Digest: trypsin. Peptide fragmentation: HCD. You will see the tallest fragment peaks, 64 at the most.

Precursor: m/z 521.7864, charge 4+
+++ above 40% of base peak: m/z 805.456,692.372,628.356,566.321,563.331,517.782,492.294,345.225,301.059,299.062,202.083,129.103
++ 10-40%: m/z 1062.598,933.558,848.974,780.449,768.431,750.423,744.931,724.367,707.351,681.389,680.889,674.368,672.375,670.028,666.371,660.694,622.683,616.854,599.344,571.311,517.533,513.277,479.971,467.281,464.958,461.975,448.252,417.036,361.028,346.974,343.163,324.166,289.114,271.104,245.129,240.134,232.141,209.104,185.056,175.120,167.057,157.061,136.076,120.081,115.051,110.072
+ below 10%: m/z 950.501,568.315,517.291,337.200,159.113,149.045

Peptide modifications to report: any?
Negative.

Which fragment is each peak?
* 175.120 = y1 +R
* 232.141 = y2 +G
* 345.225 = y3 +L
* 492.294 = y4 +F
* 563.331 = y5 +A
* 692.372 = y6 +E
* 805.456 = y7 +L
* 933.558 = y8 +K
* 467.281 = y8++
* 1062.598 = y9 +E
* 616.854 = y11++ +VA
* 680.889 = y12++ +Q
* 744.931 = y13++ +K
* 780.449 = y14++ +A
* 848.974 = y15++ +H
* 566.321 = y15+++
* 599.344 = y16+++ +V
* 628.356 = y17+++ +S
* 666.371 = y18+++ +N
* 202.083 = b2 +SN
* 289.114 = b3 +S
* 674.368 = y6-H2O
* 672.375 = y12-NH3++
* 185.056 = b2-NH3
* 271.104 = b3-H2O
* 707.351 = b7-NH3
* 517.533 = prec-NH3++++
* 209.104 = internal HA
* 324.166 = internal SVH
* 337.200 = internal HAK
* 110.072 = immonium H
* 120.081 = immonium F
* 517.782 = prec-NH3++++ M+1
* 681.389 = y12++ M+1

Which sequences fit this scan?
SNSVHAKQVAEKLEAFLGR (99%)

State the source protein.
Sentrin-specific protease 8 (SENP8, Q96LD8), residues 124 to 142.